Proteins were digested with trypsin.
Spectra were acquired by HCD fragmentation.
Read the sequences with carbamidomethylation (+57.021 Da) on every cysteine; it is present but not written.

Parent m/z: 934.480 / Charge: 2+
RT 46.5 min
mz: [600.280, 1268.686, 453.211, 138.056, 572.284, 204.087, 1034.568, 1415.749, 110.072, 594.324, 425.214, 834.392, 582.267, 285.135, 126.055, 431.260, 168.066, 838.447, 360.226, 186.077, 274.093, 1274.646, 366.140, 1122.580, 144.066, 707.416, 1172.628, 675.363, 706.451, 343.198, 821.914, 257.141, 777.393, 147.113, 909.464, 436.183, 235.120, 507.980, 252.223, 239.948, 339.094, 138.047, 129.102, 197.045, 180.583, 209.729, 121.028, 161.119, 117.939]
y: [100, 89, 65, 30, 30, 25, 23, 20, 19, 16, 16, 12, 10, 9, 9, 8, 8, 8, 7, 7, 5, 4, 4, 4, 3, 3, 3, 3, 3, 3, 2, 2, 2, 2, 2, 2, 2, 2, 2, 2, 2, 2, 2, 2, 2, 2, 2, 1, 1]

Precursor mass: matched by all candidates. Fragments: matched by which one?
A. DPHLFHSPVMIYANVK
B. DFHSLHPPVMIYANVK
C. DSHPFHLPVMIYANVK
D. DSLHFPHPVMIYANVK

Candidate D.

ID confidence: 0.99
Fragment assignments: y1 at 147.113, y3 at 360.226, y4 at 431.260, y5 at 594.324, y6 at 707.416, y7 at 838.447, y9 at 1034.568, y11 at 1268.686, y12 at 1415.749, b4 at 453.211, b5 at 600.280, b7 at 834.392, b11 at 1274.646, y1-H2O at 129.102, y3-NH3 at 343.198, b5-H2O at 582.267, b10-H2O^2 at 572.284, a4 at 425.214, internal PH at 235.120, internal HF-CO at 257.141, internal HF at 285.135, internal PHPVMI at 675.363, imm(H) at 110.072